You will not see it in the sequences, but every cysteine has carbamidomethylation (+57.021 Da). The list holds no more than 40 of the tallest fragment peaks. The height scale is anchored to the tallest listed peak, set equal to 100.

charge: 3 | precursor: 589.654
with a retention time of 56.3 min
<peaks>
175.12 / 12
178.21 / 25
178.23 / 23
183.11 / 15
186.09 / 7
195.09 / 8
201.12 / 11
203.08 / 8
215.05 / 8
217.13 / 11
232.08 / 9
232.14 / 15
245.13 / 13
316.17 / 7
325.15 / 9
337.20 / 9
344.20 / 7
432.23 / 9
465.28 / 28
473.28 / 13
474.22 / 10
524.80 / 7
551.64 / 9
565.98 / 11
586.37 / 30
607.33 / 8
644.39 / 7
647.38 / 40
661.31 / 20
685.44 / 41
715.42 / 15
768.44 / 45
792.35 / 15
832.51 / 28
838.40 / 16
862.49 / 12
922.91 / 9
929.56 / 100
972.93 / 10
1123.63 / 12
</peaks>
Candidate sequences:
* ACK(+114.04)AVGHPFVIQLGR [99%]
Molecular formula: C78H127N25O20S | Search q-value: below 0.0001 | Neutral mass: 1765.940 Da | Residues the ladder does not order: A1-C2, A4-V5, G6-H7, Q12-L13
Marked peaks: 175.12 (y_1); 195.09 (internal GH); 217.13 (internal PF-28); 232.08 (b_2); 232.14 (y_2); 245.13 (internal PF); 344.20 (internal PFV); 465.28 (y_8^2); 473.28 (y_4); 474.22 (b_3); 586.37 (y_5); 647.38 (y_12^2); 685.44 (y_6); 768.44 (y_13^2); 832.51 (y_7); 838.40 (b_7); 929.56 (y_8); 1123.63 (y_10)

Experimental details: The sample originates from Homo sapiens. Experimental condition: strain: HEK293T; material: cells; genotype: mysterin RING finger mutant (H4014N) overexpression; extract: K-ε-GG ubiquitin remnant peptide enrichment. Digestion was done with trypsin. Spectra were recorded on Orbitrap Fusion Lumos using HCD fragmentation.